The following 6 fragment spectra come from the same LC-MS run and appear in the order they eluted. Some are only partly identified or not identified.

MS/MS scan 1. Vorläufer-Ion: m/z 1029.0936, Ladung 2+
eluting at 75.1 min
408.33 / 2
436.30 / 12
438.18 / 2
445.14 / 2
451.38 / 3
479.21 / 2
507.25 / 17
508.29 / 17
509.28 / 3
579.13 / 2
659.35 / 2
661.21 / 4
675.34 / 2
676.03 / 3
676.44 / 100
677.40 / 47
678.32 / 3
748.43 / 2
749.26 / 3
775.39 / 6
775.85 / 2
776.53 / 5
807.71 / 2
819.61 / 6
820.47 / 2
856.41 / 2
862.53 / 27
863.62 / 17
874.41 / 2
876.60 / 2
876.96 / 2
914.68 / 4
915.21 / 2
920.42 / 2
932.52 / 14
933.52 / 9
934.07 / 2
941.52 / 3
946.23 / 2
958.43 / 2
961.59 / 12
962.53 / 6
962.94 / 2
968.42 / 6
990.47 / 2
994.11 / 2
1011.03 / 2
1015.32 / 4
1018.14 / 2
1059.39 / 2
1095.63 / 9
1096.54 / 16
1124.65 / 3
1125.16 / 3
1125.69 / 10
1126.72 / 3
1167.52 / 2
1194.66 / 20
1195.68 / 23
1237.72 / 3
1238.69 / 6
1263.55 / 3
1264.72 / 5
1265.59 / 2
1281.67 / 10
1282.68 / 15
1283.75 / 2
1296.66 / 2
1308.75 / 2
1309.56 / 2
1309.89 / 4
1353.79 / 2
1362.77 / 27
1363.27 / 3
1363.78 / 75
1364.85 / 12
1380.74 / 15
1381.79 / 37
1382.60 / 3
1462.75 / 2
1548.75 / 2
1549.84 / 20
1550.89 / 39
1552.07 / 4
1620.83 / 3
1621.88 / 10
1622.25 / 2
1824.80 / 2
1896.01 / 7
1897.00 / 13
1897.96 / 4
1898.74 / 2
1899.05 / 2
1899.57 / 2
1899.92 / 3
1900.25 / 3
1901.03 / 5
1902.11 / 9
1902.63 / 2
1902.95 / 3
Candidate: [TMTpro]-MAPGSALYVSVPAGK[TMTpro] picked at isotope +1 (secure, 99%)
Identified fragments: 408.33 = a1, 436.30 = b1, 451.38 = y1, 479.21 = a2, 507.25 = b2, 508.29 = y2, 509.28 = y2 iso1, 676.44 = y4, 677.40 = y4 iso1, 748.43 = b5, 862.53 = y6, 863.62 = y6 iso1, 932.52 = b7, 933.52 = b7 iso1, 961.59 = y7, 962.53 = y7 iso1, 1095.63 = b8, 1124.65 = y8, 1194.66 = b9, 1237.72 = y9, 1281.67 = b10, 1308.75 = y10, 1309.56 = y10 iso1, 1362.77 = b11-H2O, 1380.74 = b11, 1548.75 = b13, 1549.84 = y13, 1620.83 = y14

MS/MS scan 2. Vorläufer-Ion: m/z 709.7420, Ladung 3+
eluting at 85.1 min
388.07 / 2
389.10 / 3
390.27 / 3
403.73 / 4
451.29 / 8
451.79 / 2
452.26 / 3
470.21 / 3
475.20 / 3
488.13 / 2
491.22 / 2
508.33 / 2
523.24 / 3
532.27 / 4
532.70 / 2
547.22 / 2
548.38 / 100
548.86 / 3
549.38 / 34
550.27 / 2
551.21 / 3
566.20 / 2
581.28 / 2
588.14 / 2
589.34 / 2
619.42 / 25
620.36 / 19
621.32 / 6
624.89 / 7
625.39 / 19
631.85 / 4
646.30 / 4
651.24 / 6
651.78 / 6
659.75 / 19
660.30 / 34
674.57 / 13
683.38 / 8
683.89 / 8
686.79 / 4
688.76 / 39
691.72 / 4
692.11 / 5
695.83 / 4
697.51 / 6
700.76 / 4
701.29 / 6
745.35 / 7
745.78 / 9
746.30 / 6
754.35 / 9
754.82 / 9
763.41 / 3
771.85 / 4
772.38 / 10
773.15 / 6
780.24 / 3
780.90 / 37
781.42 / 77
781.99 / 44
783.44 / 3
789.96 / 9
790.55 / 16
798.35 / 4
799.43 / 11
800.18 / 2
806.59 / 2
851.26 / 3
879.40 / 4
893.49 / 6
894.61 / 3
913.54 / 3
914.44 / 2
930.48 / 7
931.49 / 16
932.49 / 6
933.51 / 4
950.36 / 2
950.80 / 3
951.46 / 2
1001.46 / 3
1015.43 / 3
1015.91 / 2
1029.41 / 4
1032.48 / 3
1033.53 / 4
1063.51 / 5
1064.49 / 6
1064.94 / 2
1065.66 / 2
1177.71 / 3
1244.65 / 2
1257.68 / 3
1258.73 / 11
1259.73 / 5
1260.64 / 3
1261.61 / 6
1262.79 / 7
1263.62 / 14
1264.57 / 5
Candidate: [TMTpro]-FLTNIGLNADGSAPK[TMTpro] picked at isotope +1 (probable, 95%)
Identified fragments: 451.29 = y1, 548.38 = y2, 619.42 = y3, 754.35 = b12++, 772.38 = y13-H2O++, 781.42 = y13++, 789.96 = b13++, 893.49 = b5, 894.61 = b5 iso1, 931.49 = y7-H2O, 932.49 = y7-H2O iso1, 1177.71 = b8

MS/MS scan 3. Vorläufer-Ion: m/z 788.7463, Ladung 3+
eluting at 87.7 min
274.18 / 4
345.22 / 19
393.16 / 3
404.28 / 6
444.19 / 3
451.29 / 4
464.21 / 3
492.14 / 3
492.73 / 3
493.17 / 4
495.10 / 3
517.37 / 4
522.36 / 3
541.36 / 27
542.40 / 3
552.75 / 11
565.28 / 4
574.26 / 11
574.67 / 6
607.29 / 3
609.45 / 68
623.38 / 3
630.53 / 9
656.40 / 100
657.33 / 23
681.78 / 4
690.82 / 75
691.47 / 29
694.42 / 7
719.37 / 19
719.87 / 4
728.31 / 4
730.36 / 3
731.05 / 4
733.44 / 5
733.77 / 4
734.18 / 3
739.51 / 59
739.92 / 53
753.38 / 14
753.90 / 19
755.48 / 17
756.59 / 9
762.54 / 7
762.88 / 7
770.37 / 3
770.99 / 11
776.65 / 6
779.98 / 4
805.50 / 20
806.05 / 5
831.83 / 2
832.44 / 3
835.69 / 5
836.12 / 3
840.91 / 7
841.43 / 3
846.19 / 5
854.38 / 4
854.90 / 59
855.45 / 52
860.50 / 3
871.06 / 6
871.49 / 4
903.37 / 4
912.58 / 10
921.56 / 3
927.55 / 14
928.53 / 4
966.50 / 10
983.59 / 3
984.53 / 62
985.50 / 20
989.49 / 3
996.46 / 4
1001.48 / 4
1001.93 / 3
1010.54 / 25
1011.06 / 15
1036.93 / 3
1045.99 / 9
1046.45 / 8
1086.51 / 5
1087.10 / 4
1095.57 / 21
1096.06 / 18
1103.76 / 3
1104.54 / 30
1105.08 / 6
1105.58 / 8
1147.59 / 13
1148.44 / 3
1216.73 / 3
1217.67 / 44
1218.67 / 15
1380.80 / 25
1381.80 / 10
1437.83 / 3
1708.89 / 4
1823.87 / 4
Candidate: [TMTpro]-VLLDDEDLYGN[Deamidated]GVDPVAVR (probable, 95%)
Identified fragments: 274.18 = y2, 345.22 = y3, 404.28 = b1, 464.21 = y9++, 492.73 = y10++, 517.37 = b2, 541.36 = y5, 542.40 = y5 iso1, 552.75 = b7++, 574.26 = y11++, 609.45 = b8++, 630.53 = b3, 656.40 = y6, 657.33 = y6 iso1, 690.82 = b9++, 719.37 = b10++, 755.48 = y7, 756.59 = y7 iso1, 805.50 = b12++, 854.90 = b13++, 860.50 = b5, 912.58 = b14++, 927.55 = y9, 928.53 = y9 iso1, 966.50 = y10-H2O, 984.53 = y10, 985.50 = y10 iso1, 989.49 = b6, 1001.48 = b16-H2O++, 1010.54 = b16++, 1045.99 = b17++, 1095.57 = b18++, 1104.54 = b7, 1147.59 = y11, 1148.44 = y11 iso1, 1217.67 = b8, 1218.67 = b8 iso1, 1380.80 = b9, 1381.80 = b9 iso1, 1437.83 = b10, 1708.89 = b13, 1823.87 = b14

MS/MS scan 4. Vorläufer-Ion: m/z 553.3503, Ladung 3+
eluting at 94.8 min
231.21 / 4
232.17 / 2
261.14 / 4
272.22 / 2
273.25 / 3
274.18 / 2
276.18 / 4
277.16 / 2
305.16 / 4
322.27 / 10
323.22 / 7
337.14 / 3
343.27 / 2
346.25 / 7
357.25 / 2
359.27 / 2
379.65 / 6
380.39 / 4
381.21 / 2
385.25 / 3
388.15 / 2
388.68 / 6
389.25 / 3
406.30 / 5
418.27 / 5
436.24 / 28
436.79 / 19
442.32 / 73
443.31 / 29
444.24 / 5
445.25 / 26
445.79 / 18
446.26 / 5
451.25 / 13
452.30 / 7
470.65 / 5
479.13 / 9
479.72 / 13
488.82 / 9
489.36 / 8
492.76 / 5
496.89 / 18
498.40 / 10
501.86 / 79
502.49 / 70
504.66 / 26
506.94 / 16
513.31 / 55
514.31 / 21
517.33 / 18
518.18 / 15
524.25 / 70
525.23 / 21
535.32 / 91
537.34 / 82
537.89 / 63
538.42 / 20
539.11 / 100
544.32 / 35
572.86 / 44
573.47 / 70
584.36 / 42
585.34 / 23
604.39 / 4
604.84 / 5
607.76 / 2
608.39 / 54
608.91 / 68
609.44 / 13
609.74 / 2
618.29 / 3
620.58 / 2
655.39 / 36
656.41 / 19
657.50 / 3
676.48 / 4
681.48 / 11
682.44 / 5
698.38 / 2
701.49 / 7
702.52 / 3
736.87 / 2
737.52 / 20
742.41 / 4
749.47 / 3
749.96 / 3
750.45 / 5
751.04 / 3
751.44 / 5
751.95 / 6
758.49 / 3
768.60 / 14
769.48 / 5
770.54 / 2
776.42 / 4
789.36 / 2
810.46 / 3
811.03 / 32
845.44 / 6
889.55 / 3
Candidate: [TMTpro]-TAVVTLLAAAPGLR picked at isotope +1 (probable, 90%)
Identified fragments: 406.30 = b1, 442.32 = y4, 443.31 = y4 iso1, 501.86 = b7++, 513.31 = y5, 514.31 = y5 iso1, 537.34 = b8++, 572.86 = b9++, 584.36 = y6, 608.39 = b10++, 655.39 = y7, 656.41 = y7 iso1, 768.60 = y8, 769.48 = y8 iso1, 776.42 = b5, 889.55 = b6

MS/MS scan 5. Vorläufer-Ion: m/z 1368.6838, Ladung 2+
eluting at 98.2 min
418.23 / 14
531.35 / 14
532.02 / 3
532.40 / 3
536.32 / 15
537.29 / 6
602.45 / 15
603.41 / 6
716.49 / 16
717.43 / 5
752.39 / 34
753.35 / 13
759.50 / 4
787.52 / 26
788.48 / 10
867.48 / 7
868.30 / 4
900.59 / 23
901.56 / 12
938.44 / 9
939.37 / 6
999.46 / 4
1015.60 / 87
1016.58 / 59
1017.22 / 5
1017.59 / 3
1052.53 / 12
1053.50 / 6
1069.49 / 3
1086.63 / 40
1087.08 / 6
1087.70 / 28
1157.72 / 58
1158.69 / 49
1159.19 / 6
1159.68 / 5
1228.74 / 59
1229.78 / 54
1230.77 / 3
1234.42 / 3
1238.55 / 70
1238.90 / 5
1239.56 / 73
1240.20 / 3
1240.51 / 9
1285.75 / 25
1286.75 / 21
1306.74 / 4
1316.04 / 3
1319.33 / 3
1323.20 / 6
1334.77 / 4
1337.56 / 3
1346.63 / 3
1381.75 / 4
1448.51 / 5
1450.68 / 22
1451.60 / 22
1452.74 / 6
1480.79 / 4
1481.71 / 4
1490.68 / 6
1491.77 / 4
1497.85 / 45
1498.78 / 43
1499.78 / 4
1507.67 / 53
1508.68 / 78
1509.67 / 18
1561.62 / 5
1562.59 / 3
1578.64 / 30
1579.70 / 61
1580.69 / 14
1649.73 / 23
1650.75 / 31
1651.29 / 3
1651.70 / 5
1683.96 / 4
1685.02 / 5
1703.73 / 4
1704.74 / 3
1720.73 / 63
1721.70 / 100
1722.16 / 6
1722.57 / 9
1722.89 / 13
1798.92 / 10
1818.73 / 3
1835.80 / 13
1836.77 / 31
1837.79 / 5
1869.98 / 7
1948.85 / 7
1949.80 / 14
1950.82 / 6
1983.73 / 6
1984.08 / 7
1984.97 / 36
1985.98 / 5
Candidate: [TMTpro]-ILANALDAAAGPDWN[Deamidated]ADTDFDVR (favoured, 70%); or [TMTpro]-ILANALDAAAGPDWNADTDFDVR picked at isotope +1 (outside chance, 20%)
A deamidated peptide is hard to tell from a heavier isotope of the unmodified one.
Identified fragments for the leading candidate: 418.23 = b1, 531.35 = b2, 536.32 = y4, 537.29 = y4 iso1, 602.45 = b3, 603.41 = b3 iso1, 716.49 = b4, 717.43 = b4 iso1, 752.39 = y6, 753.35 = y6 iso1, 759.50 = a5, 787.52 = b5, 788.48 = b5 iso1, 867.48 = y7, 868.30 = y7 iso1, 900.59 = b6, 901.56 = b6 iso1, 938.44 = y8, 939.37 = y8 iso1, 1015.60 = b7, 1016.58 = b7 iso1, 1053.50 = y9, 1086.63 = b8, 1157.72 = b9, 1158.69 = b9 iso1, 1228.74 = b10, 1229.78 = b10 iso1, 1239.56 = y10, 1285.75 = b11, 1286.75 = b11 iso1, 1337.56 = y11-NH3, 1451.60 = y12, 1452.74 = y12 iso1, 1480.79 = b13-NH3, 1481.71 = b13-NH3 iso1, 1490.68 = y13-H2O, 1491.77 = y13-H2O iso1, 1497.85 = b13, 1498.78 = b13 iso1, 1508.68 = y13, 1509.67 = y13 iso1, 1561.62 = y14-H2O, 1579.70 = y14, 1580.69 = y14 iso1, 1650.75 = y15, 1683.96 = b14, 1685.02 = b14 iso1, 1703.73 = y16-H2O, 1721.70 = y16, 1798.92 = b15, 1818.73 = y17-H2O, 1836.77 = y17, 1837.79 = y17 iso1, 1869.98 = b16, 1949.80 = y18, 1950.82 = y18 iso1, 1984.97 = b17, 1985.98 = b17 iso1

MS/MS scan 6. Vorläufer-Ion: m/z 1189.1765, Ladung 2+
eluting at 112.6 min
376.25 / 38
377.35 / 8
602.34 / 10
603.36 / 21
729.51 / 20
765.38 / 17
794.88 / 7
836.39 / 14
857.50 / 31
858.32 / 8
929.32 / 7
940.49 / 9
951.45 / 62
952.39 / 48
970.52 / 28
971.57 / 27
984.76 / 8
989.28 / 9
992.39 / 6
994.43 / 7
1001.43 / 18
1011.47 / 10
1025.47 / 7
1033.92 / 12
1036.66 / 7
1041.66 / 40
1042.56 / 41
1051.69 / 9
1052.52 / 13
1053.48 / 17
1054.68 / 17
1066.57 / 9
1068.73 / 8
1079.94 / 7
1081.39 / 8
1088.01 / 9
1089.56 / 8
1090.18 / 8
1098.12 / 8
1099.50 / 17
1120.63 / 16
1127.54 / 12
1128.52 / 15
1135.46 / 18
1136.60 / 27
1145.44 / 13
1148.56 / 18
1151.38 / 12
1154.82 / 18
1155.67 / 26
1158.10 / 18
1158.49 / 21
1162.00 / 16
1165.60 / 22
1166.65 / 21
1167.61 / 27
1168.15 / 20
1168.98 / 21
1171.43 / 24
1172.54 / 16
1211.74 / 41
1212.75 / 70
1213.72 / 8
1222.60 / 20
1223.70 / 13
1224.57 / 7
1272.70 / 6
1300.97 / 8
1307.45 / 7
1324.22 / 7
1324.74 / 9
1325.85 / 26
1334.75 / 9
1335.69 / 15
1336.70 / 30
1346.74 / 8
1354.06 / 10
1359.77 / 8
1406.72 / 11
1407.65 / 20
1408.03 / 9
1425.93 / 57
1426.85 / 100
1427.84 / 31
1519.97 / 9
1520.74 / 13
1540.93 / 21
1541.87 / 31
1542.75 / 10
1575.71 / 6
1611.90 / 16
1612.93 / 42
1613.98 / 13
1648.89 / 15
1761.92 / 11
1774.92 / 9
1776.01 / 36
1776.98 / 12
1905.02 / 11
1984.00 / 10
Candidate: [TMTpro]-APEYADTLGLALQ[Deamidated]LTNILR (favoured, 65%); or [TMTpro]-APEYADTLGLALQLTNILR picked at isotope +1 (outside chance, 25%)
A deamidated peptide is hard to tell from a heavier isotope of the unmodified one.
Identified fragments for the leading candidate: 376.25 = b1, 377.35 = b1 iso1, 602.34 = b3, 729.51 = y6, 765.38 = b4, 836.39 = b5, 951.45 = b6, 952.39 = b6 iso1, 971.57 = y8, 1025.47 = y9-NH3, 1042.56 = y9, 1052.52 = b7, 1155.67 = y10, 1165.60 = b8, 1212.75 = y11, 1213.72 = y11 iso1, 1222.60 = b9, 1223.70 = b9 iso1, 1325.85 = y12, 1335.69 = b10, 1406.72 = b11, 1426.85 = y13, 1427.84 = y13 iso1, 1519.97 = b12, 1541.87 = y14, 1542.75 = y14 iso1, 1612.93 = y15, 1613.98 = y15 iso1, 1648.89 = b13, 1761.92 = b14, 1776.01 = y16, 1776.98 = y16 iso1, 1905.02 = y17

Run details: The sample originates from Streptomyces formicae. The sample: material: whole-cell biomass; medium: SFM agar; time: 5 days growth. Protease for the digest: trypsin. The spectra come from Orbitrap Eclipse, and fragmentation was by CID. MS2 resolution: low (0.5 m/z tolerance).